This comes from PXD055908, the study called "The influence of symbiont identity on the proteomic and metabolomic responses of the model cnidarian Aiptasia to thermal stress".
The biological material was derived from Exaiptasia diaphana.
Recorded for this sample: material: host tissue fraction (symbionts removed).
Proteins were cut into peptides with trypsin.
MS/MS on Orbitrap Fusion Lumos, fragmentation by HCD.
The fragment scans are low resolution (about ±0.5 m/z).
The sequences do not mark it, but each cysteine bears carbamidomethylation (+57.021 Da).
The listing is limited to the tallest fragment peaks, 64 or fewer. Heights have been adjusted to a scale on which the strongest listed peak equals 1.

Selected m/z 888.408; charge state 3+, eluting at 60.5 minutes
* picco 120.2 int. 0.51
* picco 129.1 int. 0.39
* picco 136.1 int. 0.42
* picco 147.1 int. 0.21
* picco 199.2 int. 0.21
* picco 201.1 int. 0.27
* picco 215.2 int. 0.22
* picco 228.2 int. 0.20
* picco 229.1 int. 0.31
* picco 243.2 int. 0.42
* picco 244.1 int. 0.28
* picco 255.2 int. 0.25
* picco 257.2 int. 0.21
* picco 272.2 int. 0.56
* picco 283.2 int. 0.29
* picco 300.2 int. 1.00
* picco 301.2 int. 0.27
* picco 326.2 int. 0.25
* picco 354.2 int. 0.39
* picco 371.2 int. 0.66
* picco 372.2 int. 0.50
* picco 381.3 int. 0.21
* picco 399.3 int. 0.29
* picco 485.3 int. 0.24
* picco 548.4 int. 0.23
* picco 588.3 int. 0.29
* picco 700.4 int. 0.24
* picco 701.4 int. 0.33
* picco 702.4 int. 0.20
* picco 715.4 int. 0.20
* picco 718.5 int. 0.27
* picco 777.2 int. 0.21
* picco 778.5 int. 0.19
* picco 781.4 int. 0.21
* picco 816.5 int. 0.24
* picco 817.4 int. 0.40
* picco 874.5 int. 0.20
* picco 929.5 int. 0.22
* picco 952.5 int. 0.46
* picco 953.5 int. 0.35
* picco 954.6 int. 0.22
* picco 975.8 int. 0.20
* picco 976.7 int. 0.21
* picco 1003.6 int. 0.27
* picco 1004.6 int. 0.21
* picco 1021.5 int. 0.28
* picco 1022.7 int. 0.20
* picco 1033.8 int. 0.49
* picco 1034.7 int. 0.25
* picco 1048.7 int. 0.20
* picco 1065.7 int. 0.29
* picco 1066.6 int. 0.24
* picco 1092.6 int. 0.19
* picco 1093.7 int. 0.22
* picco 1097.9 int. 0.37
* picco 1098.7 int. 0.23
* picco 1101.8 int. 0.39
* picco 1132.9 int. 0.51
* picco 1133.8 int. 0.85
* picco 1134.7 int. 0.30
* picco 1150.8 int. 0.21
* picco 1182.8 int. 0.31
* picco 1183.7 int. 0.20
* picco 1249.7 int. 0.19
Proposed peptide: GGGGAVAEDSSEVVEAYDKFM(ox)SGSVAK, strong
Modifications: oxidation on M21
Chemical formula: C112H175N29O44S
Matched intensity: 28%
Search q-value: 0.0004
Organism: Exaiptasia diaphana
Measured neutral mass: 2662.202 Da
Residues whose order the peaks leave open: E8-D9, S10-M21, G23-A26
Annotated peaks: 147.1 = y1, 548.4 = y6, 975.8 = y18++, 1097.9 = y20++, 1132.9 = y21++, 1182.8 = y22++, 229.1 = b4, 300.2 = b5, 399.3 = b6, 1101.8 = b22++, 129.1 = y1-H2O, 381.3 = b6-H2O, 201.1 = y2-NH3 or a4, 120.2 = F immonium, 136.1 = Y immonium